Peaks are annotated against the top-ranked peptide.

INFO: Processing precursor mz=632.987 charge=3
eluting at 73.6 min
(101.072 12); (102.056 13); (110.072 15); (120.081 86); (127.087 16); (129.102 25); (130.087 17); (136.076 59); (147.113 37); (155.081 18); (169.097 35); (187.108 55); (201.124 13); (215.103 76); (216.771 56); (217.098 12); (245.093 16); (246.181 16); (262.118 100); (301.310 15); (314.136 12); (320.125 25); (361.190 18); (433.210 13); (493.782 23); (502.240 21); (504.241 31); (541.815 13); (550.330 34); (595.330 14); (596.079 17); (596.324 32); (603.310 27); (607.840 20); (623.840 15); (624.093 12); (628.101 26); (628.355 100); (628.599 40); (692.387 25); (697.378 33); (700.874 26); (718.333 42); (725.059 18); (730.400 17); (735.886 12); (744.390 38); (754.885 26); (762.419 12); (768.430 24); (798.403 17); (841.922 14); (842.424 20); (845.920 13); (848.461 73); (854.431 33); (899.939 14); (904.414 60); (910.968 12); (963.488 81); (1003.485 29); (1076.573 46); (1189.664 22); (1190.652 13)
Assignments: 120.081 = immonium F, 963.488 = y8, 215.103 = b2, 848.461 = y7, 136.076 = immonium Y, 187.108 = a2, 1076.573 = y9, 147.113 = y1, 697.378 = y12^2, 754.885 = y13^2, 129.102 = y1-H2O, 320.125 = int. N(deam)GF, 1189.664 = y10, 842.424 = y15^2 isotope, 798.403 = y14^2, 130.087 = y1-NH3, 246.181 = y2, 595.330 = y10^2, 841.922 = y15^2, 433.210 = int. N(deam)GFL, 102.056 = immonium E
First choice: VDSSN(deam)GFLIDGYPREVK
How sure: fairly high
Modified residues: deamidation on N5; Formula: C84H129N21O29; Calculated mass: 1895.9265 Da; Matched intensity: 40%; Cleavages seen: 10 of 16; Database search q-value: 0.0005; Protein: Adenylate kinase isoenzyme 1 (Ak1, Q9R0Y5); Protein positions: 84-100

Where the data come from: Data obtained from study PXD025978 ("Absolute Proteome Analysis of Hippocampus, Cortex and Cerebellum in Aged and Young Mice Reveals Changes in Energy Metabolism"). Sample source (organism): Mus musculus. Sample conditions: strain: C57BL/10J; extract: SDS lysate, MED FASP LysC and trypsin digest. Digestion of the proteins employed trypsin. The instrument in this experiment was Q Exactive HF; ions were fragmented by HCD.